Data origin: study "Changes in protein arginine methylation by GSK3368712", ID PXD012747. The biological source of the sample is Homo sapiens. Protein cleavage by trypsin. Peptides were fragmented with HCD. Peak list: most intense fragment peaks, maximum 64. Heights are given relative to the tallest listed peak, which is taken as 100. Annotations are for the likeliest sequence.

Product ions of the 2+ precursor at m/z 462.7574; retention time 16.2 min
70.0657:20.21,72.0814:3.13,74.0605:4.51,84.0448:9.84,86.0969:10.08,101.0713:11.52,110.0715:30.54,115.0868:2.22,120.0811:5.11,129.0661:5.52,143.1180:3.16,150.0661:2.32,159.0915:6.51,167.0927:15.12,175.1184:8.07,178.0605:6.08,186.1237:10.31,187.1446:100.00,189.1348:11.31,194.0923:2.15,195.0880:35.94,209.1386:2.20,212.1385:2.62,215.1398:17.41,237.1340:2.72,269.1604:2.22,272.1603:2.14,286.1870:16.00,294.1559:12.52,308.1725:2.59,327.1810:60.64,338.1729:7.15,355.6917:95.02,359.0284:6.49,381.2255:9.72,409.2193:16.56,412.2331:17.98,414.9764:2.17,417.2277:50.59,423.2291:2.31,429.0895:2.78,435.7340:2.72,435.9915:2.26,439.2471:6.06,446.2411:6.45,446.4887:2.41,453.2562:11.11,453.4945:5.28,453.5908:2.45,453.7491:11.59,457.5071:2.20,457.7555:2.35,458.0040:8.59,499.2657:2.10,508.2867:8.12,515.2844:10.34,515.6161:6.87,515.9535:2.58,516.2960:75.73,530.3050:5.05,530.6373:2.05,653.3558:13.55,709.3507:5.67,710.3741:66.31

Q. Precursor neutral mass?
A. The neutral mass is 923.500 Da, from (m/z − 1.00728) × 2.

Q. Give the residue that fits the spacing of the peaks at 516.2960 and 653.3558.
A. For a gap of 137.0598, the match is histidine (H), with residue mass 137.0589.

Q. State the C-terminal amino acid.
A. R (arginine).

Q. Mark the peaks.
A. 189.1348 y1+, 286.1870 y2+, 417.2277 y3+, 516.2960 y4+, 653.3558 y5+, 327.1810 y5++, 710.3741 y6+, 355.6917 y6++, 412.2331 y7++, 215.1398 b2+, 272.1603 b3+, 409.2193 b4+, 508.2867 b5+, 269.1604 y2-NH3+, 499.2657 y4-NH3+, 74.0605 a1+, 187.1446 a2+, 381.2255 a4+, 453.7491 prec-H2O++, 167.0927 internal-GH-CO, 195.0880 internal-GH, 209.1386 internal-HV-CO, 237.1340 internal-HV, 294.1559 internal-GHV, 308.1725 internal-LGH, 70.0657 imm(P), 72.0814 imm(V), 86.0969 imm(L/I), 110.0715 imm(H)

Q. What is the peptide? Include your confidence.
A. TLGHVMPR[Methyl] 99%

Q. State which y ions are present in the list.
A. y1, y2, y3, y4, y5, y6 and y7.

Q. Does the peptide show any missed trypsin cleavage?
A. Count: 0.

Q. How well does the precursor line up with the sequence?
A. Calculated m/z 462.7578 implies an error of -0.9 ppm.

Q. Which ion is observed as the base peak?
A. The m/z 187.1446 peak is a2+, meaning the first 2 residues (TL), charge 1+, minus CO.